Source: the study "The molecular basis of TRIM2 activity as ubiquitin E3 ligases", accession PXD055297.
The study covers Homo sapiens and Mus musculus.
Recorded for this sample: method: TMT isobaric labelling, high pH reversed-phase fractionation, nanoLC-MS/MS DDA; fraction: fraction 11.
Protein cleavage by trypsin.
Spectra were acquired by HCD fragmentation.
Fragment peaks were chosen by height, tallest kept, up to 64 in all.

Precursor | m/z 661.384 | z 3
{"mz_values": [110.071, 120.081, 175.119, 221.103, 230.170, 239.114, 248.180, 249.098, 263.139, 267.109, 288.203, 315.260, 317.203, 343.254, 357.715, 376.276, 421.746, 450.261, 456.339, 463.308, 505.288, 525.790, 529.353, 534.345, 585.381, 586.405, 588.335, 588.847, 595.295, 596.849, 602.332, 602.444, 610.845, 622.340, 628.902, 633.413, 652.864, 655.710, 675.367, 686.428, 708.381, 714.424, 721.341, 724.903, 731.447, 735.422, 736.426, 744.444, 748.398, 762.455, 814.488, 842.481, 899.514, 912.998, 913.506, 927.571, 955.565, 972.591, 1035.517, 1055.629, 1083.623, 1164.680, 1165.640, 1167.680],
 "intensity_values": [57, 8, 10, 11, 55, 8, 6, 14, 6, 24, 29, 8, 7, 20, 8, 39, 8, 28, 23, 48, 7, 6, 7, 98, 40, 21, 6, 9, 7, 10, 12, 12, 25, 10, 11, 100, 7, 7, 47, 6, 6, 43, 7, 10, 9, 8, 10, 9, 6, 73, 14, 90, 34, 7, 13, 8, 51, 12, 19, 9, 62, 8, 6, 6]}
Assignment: [TMT6plex]-LLEEQLQHEVASK[TMT6plex] (99%)
Mods: a TMT 6/10/11-plex tag on the N-terminus and a TMT 6/10/11-plex tag on K13
Elemental formula: C82[13C]8H150N20[15N]2O27
Calculated monoisotopic mass: 1981.1250 Da
Intensity explained: 77%
Bonds covered: 12 of 12
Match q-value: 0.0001
Protein match: Kinectin (Ktn1, Q61595)
Peak annotations:
immonium H 110.071
tag ion 230.170
HE-CO internal 239.114
HE-H2O internal 249.098
HE internal 267.109
a1 315.260
b1 343.254
y1 376.276
y6^2+ 450.261
b2 456.339
y2 463.308
y7-H2O^2+ 505.288
y3 534.345
b3 585.381
b8-NH3^2+ 602.332
b8^2+ 610.845
y4 633.413
parent-NH3^3+ 655.710
b9^2+ 675.367
a4 686.428
b4 714.424
b10^2+ 724.903
y5-H2O 744.444
y5 762.455
a5 814.488
b5 842.481
y6 899.514
a6 927.571
b6 955.565
a7 1055.629
b7 1083.623